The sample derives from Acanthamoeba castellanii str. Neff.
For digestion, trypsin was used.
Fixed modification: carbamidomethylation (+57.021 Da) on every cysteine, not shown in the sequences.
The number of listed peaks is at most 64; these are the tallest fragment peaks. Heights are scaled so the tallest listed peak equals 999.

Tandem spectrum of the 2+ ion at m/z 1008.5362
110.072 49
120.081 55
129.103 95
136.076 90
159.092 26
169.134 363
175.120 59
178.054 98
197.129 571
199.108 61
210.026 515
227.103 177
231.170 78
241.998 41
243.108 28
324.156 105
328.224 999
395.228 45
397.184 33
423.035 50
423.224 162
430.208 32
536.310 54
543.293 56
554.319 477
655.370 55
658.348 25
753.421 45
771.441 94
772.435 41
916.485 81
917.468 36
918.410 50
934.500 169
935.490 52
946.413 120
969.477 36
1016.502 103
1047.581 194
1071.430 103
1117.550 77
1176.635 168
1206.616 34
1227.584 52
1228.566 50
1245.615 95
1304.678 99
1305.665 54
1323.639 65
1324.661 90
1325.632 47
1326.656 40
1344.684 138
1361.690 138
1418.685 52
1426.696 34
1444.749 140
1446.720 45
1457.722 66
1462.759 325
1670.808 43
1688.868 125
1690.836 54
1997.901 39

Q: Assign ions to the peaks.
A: 231.17 y2, 328.22 y3, 554.32 y5, 655.37 y6, 969.48 y9, 1245.62 y11, 658.35 b6, 771.44 b7, 934.50 b8, 1047.58 b9, 1176.64 b10, 1304.68 b11, 1361.69 b12, 1462.76 b13, 1688.87 b15, 536.31 y5-H2O, 753.42 b7-H2O, 916.49 b8-H2O, 917.47 b8-NH3, 1344.68 b12-NH3, 1444.75 b13-H2O, 1670.81 b15-H2O, 169.13 internal PV-CO, 197.13 internal PV, 199.11 internal TP, 227.10 internal PE, 243.11 internal NQ, 324.16 internal PEP, 423.22 internal PEPV, 136.08 imm. Y

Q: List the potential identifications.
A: KVNQTSLYIEQGTPEPVI - 99%

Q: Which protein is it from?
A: PCI domain containing protein (ACA1_244080, L8GL06), residues 368 to 385.

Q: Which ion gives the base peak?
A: Identity of m/z 328.224: y3 - the last 3 residues (PVI), charge 1+.

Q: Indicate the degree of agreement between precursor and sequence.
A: Since the calculated m/z is 1008.5360, the error works out to +0.2 ppm.